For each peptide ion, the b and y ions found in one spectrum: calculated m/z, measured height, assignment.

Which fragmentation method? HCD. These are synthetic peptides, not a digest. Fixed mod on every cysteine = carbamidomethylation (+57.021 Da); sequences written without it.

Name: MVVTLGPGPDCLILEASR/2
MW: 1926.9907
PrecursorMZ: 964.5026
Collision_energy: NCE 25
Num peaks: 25
175.1190 10 y1+
231.1162 140 b2+
262.1510 20 y2+
330.1846 80 b3+
333.1881 60 y3+
431.2323 140 b4+
462.2307 60 y4+
544.3163 80 b5+
575.3148 90 y5+
601.3378 130 b6+
664.3373 490 y12++
688.3988 20 y6+
692.8481 430 y13++
749.3901 150 y14++
755.4120 10 b8+
799.9140 170 y15++
849.4482 100 y16++
961.5135 50 y8+
1173.5933 110 y10+
1230.6147 70 y11+
1327.6675 809 y12+
1353.6906 30 b13+
1384.6890 999 y13+
1497.7729 130 y14+
1598.8207 70 y15+

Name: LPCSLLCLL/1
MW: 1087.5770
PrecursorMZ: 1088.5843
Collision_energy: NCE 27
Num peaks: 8
371.1747 60 b3+
405.2166 60 y3+
458.2068 350 b4+
571.2908 729 b5+
684.3749 619 b6+
844.4056 659 b7+
957.4896 999 b8+
975.5002 330 y8+

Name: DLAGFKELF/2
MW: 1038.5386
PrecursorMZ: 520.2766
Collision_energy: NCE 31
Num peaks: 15
166.0863 629 y1+
229.1183 999 b2+
279.1703 50 y2+
300.1554 140 b3+
342.1918 20 y5++
357.1768 80 b4+
406.2211 20 y7++
504.2453 60 b5+
536.3079 240 y4+
632.3402 30 b6+
683.3763 100 y5+
740.3978 350 y6+
761.3828 440 b7+
811.4349 629 y7+
874.4669 180 b8+

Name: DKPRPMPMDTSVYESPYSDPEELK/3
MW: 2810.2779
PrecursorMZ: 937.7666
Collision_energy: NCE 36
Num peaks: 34
147.1128 90 y1+
244.1292 60 b2+
260.1969 120 y2+
363.1918 10 b6++
389.2395 80 y3+
411.7182 20 b7++
477.2384 40 b8++
497.2831 50 b4+
518.2820 20 y4+
534.7519 80 b9++
539.2586 140 y9++
582.7746 50 y10++
585.2758 80 b10++
615.3348 999 y5+
628.7917 130 b11++
647.2959 10 y11++
678.3259 90 b12++
725.3763 90 b6+
730.3618 80 y6+
759.8576 40 b13++
817.3938 180 y7+
824.3789 30 b14++
867.8949 10 b15++
953.4695 50 b8+
980.4571 100 y8+
995.4353 50 y17++
1068.4965 100 b9+
1077.5099 310 y9+
1164.5419 160 y10+
1169.5442 20 b10+
1256.5762 40 b11+
1293.5845 60 y11+
1355.6447 50 b12+
1456.6478 20 y12+

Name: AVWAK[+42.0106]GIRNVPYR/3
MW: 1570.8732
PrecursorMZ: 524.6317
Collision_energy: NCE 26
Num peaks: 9
171.1128 60 b2+
402.7274 10 y6++
428.2292 10 b4+
435.2350 20 y3+
487.7802 60 y8++
572.8329 110 y9++
608.3515 260 y10++
701.3911 999 y11++
750.9254 10 y12++

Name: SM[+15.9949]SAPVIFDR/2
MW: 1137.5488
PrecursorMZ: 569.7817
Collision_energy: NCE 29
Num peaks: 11
175.1190 110 y1+
235.0747 290 b2+
322.1067 120 b3+
373.7134 80 y6++
393.1439 50 b4+
437.2143 90 y3+
550.2984 80 y4+
649.3668 30 y5+
746.4196 999 y6+
817.4567 150 y7+
904.4887 599 y8+

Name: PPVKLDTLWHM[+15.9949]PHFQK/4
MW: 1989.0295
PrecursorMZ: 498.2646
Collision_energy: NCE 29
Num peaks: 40
147.1128 189 y1+
268.1837 27 b5++
275.1714 81 y2+
294.1812 54 b3+
325.6972 243 b6++
328.6794 135 y5++
376.1799 54 y8+++
376.2211 54 b7++
396.5573 189 b10+++
402.1971 108 y6++
413.8746 54 y9+++
432.7631 54 b8++
445.5690 243 b11+++
447.5571 81 y10+++
470.7265 351 y7++
523.6063 81 b13+++
525.8027 54 b9++
535.3602 27 b5+
559.2987 135 y4+
563.7662 405 y8++
566.2925 54 y13+++
572.6291 27 b14+++
594.3322 270 b10++
599.3152 81 y14+++
615.3152 108 b15+++
620.3082 162 y9++
631.6662 999 y15+++
650.3872 108 b6+
656.3515 594 y5+
667.8499 54 b11++
670.8320 162 y10++
728.3455 108 y11++
751.4349 27 b7+
784.9058 189 b13++
803.3868 108 y6+
848.9351 216 y13++
864.5189 54 b8+
898.4692 54 y14++
940.4458 54 y7+
1050.5983 27 b9+

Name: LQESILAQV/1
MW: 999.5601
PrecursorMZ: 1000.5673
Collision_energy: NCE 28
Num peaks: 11
242.1499 809 b2+
246.1448 309 y2+
317.1819 166 y3+
371.1925 725 b3+
430.2660 226 y4+
458.2245 785 b4+
571.3086 999 b5+
630.3821 59 y6+
684.3926 523 b6+
755.4298 595 b7+
883.4883 274 b8+

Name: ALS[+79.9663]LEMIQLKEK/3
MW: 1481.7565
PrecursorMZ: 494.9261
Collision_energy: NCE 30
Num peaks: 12
147.1128 779 y1+
185.1284 609 b2+
276.1554 509 y2+
404.2504 480 y3+
445.2624 410 y7++
509.7837 320 y8++
517.3344 779 y4+
566.3257 270 y9++
645.3930 999 y5+
758.4771 719 y6+
889.5176 719 y7+
1018.5601 250 y8+

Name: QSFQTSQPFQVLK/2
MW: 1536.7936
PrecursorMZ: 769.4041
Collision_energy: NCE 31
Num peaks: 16
147.1128 230 y1+
216.0979 220 b2+
260.1969 220 y2+
359.2653 130 y3+
363.1663 270 b3+
487.3239 120 y4+
491.2249 60 b4+
592.2725 40 b5+
634.3923 60 y5+
731.4450 999 y6+
807.3632 40 b7+
859.5036 80 y7+
946.5356 410 y8+
1047.5834 490 y9+
1175.6418 140 y10+
1322.7103 100 y11+